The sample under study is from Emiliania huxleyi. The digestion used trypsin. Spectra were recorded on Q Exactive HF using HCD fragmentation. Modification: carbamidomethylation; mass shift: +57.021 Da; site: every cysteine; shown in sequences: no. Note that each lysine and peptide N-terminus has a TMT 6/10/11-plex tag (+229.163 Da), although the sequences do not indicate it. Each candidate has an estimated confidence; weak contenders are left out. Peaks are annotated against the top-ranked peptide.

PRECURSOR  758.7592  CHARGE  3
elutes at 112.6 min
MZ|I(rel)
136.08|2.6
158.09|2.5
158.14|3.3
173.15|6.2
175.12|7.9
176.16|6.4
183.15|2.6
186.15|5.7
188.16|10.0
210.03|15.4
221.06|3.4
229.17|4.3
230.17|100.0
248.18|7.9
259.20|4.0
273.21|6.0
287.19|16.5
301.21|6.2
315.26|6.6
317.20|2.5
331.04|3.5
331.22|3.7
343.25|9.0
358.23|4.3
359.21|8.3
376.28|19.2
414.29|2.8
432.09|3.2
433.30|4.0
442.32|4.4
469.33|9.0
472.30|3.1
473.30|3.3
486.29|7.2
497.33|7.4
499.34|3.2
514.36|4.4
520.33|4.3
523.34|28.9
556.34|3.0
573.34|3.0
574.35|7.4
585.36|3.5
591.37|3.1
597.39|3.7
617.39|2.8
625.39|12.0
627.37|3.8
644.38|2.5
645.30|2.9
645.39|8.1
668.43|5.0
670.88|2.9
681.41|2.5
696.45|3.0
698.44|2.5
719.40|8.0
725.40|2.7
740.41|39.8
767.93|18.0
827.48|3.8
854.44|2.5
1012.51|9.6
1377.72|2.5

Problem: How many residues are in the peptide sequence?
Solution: A total of 14 residues.

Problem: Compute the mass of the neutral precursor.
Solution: Neutral mass: 2273.256 Da; formula: (m/z − 1.00728) × 3.

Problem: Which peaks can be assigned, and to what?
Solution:
230.17 intact tag
259.20 a1
287.19 b1
376.28 y1
469.33 a3
497.33 b3
523.34 y2
597.39 a4
625.39 b4
670.88 y7++
681.41 int. PPKE
719.40 y8++
725.40 y4
740.41 b5
767.93 y9++
854.44 y5

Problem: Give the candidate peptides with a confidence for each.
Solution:
* GPLQDPPKEESDFK (confident, 99%)

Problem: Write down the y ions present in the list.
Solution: y1, y2, y4, y5, y7, y8 and y9.